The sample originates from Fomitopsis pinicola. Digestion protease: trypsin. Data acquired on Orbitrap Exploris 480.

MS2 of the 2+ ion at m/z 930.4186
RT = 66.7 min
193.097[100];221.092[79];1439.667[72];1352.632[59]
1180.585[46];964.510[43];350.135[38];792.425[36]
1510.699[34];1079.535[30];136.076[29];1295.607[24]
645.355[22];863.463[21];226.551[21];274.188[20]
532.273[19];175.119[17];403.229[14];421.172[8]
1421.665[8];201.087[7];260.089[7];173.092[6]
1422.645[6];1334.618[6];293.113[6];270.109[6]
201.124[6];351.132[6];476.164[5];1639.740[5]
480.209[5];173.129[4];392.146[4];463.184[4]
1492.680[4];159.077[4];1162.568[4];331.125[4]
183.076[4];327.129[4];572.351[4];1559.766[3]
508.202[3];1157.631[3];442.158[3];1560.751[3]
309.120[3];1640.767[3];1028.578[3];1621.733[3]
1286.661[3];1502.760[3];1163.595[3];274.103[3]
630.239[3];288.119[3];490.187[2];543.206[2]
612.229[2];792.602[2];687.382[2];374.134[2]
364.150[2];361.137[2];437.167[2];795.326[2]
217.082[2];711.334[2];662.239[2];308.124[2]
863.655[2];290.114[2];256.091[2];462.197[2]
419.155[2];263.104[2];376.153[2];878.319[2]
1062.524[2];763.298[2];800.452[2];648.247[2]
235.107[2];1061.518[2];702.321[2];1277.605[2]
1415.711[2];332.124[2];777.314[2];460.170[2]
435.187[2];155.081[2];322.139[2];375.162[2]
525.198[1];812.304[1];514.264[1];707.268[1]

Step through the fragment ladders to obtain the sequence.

Taking the precursor at m/z 930.4186 with its charge of 2+, we get a neutral mass of 1858.823 Da.

y series | from C-terminus | start H2O + H+ (19.018):
y1 175.119: +156.101 = R
y2 274.188: +99.069 = V
y3 403.229: +129.041 = E
y4 532.273: +129.044 = E
y5 645.355: +113.082 = L/I
y6 792.425: +147.070 = F
y7 863.463: +71.038 = A
y8 964.510: +101.047 = T
y9 1079.535: +115.025 = D
y10 1180.585: +101.050 = T
y11 1295.607: +115.022 = D
y12 1352.632: +57.025 = G
y13 1439.667: +87.035 = S
y14 1510.699: +71.032 = A
y15 1639.740: +129.041 = E
MH+ - last y ion: 220.09 = perhaps G + Y (order unknown)

b series (read from the N-terminus; start 1.007, a proton):
b2 221.092: +220.085 = perhaps G + Y (order unknown)
b3 350.135: +129.043 = E
b4 421.172: +71.037 = A
b5 508.202: +87.030 = S

Together the steps give [220.085 Da]EASGDTDTAFLEEVR, with each open stretch written as its mass. Leu and Ile weigh the same, so both are written L.

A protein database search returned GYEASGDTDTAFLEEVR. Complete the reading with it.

Gap 220.085 -> GY (220.085)
Its calculated mass is 1858.822 Da, and the precursor gives 1858.823.

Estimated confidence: very high, 99%
Peak identities:
| m/z | ion |
|---|---|
| 175.119 | y1 +R |
| 274.188 | y2 +V |
| 403.229 | y3 +E |
| 532.273 | y4 +E |
| 645.355 | y5 +L |
| 792.425 | y6 +F |
| 863.463 | y7 +A |
| 964.510 | y8 +T |
| 1079.535 | y9 +D |
| 1180.585 | y10 +T |
| 1295.607 | y11 +D |
| 1352.632 | y12 +G |
| 1439.667 | y13 +S |
| 1510.699 | y14 +A |
| 1639.740 | y15 +E |
| 221.092 | b2 +GY |
| 350.135 | b3 +E |
| 421.172 | b4 +A |
| 508.202 | b5 +S |
| 514.264 | y4-H2O |
| 1061.518 | y9-H2O |
| 1162.568 | y10-H2O |
| 1277.605 | y11-H2O |
| 1334.618 | y12-H2O |
| 1421.665 | y13-H2O |
| 1422.645 | y13-NH3 |
| 711.334 | y13-H2O^2 |
| 1492.680 | y14-H2O |
| 1621.733 | y15-H2O |
| 332.124 | b3-H2O |
| 662.239 | b7-H2O |
| 878.319 | b9-H2O |
| 193.097 | a2 |
| 322.139 | a3 |
| 480.209 | a5 |
| 155.081 | TA-H2O internal |
| 159.077 | AS internal |
| 173.092 | TA internal |
| 183.076 | EA-H2O internal |
| 201.087 | EA internal |
| 217.082 | DT internal |
| 256.091 | GDT-H2O internal |
| 260.089 | SGD internal |
| 270.109 | EAS-H2O internal |
| 274.103 | GDT internal |
| 288.119 | EAS internal |
| 293.113 | YE internal |
| 331.125 | ASGD internal |
| 361.137 | SGDT internal |
| 364.150 | YEA internal |
| 435.187 | DTAF internal |
| 136.076 | immonium Y |
| 1062.524 | y9-H2O+i |